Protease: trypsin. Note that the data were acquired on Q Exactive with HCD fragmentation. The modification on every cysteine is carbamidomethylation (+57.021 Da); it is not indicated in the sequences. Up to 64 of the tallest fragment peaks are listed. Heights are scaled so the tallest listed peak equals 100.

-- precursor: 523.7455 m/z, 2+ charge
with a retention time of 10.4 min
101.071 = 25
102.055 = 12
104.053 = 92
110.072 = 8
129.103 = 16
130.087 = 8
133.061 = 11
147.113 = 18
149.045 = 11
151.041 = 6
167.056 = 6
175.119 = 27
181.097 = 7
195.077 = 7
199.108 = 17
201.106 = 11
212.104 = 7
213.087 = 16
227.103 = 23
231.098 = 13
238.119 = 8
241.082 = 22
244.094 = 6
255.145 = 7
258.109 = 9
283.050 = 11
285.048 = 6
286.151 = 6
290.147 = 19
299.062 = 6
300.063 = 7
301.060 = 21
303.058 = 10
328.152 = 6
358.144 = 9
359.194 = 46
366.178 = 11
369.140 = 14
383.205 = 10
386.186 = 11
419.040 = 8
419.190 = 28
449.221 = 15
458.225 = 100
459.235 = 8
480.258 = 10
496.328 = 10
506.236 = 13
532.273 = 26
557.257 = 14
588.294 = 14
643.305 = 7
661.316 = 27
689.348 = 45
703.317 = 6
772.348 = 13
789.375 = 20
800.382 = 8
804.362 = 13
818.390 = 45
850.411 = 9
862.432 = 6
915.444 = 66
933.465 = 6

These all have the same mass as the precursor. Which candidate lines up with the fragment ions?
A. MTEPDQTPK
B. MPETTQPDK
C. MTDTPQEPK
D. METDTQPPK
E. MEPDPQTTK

B fits best.

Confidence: 99%
What each peak is:
458.23	y8^2
104.05	imm M
915.44	y8
359.19	y3
818.39	y7
689.35	y6
101.07	imm Q
227.10	int. PE
147.11	y1
199.11	int. PE-CO
213.09	int. PD
129.10	y1-H2O
449.22	y8-H2O^2
588.29	y5
557.26	int. PETTQ
231.10	int. ET
102.06	imm E
201.11	a2
358.14	b3
800.38	y7-H2O
130.09	y1-NH3
328.15	int. PET